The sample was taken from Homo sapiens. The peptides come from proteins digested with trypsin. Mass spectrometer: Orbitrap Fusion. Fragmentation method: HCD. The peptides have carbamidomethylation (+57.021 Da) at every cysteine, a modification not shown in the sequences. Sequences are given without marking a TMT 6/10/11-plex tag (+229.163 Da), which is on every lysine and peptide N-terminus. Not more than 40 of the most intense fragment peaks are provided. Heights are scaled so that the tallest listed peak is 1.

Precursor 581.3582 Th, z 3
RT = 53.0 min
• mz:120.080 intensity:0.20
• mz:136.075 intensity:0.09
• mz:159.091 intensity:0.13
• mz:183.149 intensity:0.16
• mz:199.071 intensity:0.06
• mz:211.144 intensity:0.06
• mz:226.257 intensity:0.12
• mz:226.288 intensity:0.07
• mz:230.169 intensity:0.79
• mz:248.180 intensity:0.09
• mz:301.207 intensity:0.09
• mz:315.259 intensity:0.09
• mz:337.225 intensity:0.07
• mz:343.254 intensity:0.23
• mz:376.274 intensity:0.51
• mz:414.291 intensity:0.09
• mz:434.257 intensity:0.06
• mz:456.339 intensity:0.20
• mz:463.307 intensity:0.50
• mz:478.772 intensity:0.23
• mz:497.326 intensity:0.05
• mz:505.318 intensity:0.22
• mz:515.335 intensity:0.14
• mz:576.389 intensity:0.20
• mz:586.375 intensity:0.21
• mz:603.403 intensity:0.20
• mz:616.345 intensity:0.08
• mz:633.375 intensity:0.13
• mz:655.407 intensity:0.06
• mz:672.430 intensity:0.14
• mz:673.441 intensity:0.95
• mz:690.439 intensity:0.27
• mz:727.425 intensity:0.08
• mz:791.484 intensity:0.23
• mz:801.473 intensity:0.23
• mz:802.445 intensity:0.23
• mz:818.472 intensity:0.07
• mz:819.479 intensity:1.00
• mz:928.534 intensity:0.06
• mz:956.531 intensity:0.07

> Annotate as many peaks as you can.
376.274 -> y1; 463.307 -> y2; 576.389 -> y3; 673.441 -> y4; 337.225 -> y4^2; 343.254 -> b1; 456.339 -> b2; 603.403 -> b3; 690.439 -> b4; 819.479 -> b5; 956.531 -> b6; 478.772 -> b6^2; 672.430 -> b4-H2O; 801.473 -> b5-H2O; 315.259 -> a1; 791.484 -> a5; 183.149 -> int(LP-CO); 211.144 -> int(LP); 120.080 -> imm(F); 230.169 -> cleaved tag

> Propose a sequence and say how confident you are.
IIFSEHLPLSK
ID confidence: 0.99

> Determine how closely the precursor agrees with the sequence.
The theoretical value, m/z 581.3587, yields a relative error of -0.9 ppm.

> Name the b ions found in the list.
b1, b2, b3, b4, b5 and b6.